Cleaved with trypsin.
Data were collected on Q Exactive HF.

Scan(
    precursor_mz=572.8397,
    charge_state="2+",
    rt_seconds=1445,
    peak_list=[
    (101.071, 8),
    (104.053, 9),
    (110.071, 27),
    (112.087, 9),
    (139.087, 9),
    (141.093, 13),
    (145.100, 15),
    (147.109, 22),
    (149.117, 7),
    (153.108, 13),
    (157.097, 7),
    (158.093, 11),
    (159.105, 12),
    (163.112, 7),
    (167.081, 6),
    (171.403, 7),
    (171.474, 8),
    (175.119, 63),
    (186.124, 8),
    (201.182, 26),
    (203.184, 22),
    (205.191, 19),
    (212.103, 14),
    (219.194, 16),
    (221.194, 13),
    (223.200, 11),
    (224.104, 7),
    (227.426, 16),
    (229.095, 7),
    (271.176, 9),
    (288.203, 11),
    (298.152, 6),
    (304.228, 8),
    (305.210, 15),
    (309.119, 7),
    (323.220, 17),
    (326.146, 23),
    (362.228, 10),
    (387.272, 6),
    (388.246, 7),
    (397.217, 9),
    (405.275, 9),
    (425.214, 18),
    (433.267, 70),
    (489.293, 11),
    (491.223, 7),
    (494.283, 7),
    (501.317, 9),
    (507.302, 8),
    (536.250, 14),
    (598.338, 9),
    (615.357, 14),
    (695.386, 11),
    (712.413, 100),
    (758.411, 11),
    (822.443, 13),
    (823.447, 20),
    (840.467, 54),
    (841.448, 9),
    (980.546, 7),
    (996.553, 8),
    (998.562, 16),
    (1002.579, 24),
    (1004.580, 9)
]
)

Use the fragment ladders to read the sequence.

With m/z 572.8397 and charge 2+, the precursor has a neutral mass of 1143.665 Da.

y series, C-terminal end first, starting from the mass of water plus a proton (19.018):
y1 175.119: +156.101 = R
y2 288.203: +113.084 = L/I
y3 387.272: +99.069 = V
y4 501.317: +114.045 = N
y5 615.357: +114.040 = N
y6 712.413: +97.056 = P
Subtract the last y ion from the whole peptide (MH+): 432.26 = Q with the terminal +304.21

b series from the N-terminal end, starting value H+ (1.007):
b1 433.267: +432.260 = Q with the terminal +304.21
b? 758.411: +325.144 = a gap, left open
From: last b ion; to: whole peptide (MH+ - H2O); difference: 368.25 = a gap, left open

The match is the peptide [+304.2054]-QPNNVIR. Its calculated mass is 1143.667 Da. The masses do not tell L from I, so that choice is not read from the ladders.

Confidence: 0.99
Fragment matches: y1 at 175.119, y2 at 288.203, y3 at 387.272, y4 at 501.317, y5 at 615.357, y6 at 712.413, b1 at 433.267, b4 at 758.411, y1-NH3 at 158.093, y2-NH3 at 271.176, y5-NH3 at 598.338, y6-NH3 at 695.386, a1 at 405.275, int PNN at 326.146, int PNNV at 425.214, imm(Q) at 101.071, imm(R-NH3) at 112.087